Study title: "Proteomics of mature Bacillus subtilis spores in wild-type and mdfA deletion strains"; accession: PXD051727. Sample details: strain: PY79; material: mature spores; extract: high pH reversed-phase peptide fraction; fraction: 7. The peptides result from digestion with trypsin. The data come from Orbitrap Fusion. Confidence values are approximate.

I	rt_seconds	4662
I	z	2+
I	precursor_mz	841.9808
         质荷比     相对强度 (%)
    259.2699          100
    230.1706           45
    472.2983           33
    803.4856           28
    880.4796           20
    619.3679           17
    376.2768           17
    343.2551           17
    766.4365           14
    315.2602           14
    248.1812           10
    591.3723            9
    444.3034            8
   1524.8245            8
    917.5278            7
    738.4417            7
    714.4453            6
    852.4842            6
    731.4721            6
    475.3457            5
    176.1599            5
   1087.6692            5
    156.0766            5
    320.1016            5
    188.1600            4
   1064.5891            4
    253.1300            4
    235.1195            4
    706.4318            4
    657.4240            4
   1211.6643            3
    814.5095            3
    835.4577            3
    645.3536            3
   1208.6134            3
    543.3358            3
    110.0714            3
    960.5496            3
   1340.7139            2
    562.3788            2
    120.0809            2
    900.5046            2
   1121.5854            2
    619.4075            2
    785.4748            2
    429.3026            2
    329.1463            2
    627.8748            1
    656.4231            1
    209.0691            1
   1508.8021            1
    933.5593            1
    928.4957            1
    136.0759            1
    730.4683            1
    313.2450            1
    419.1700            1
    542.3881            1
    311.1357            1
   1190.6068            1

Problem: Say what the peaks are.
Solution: y1 at 376.28, y2 at 475.35, y3 at 562.38, y5 at 706.43, y6 at 803.49, y7 at 917.53, y8 at 1064.59, y9 at 1211.66, y10 at 1340.71, b1 at 343.26, b2 at 472.30, b3 at 619.37, b4 at 766.44, b5 at 880.48, b8 at 1121.59, b9 at 1208.61, y6-H2O at 785.47, y7-NH3 at 900.50, b9-H2O at 1190.61, a1 at 315.26, a2 at 444.30, a3 at 591.37, a4 at 738.44, a5 at 852.48, internal PSGS at 329.15, immonium F at 120.08, intact tag at 230.17

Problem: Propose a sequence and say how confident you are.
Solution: (tmt)-LEFFNPSGSVK(tmt) (prob. 99%)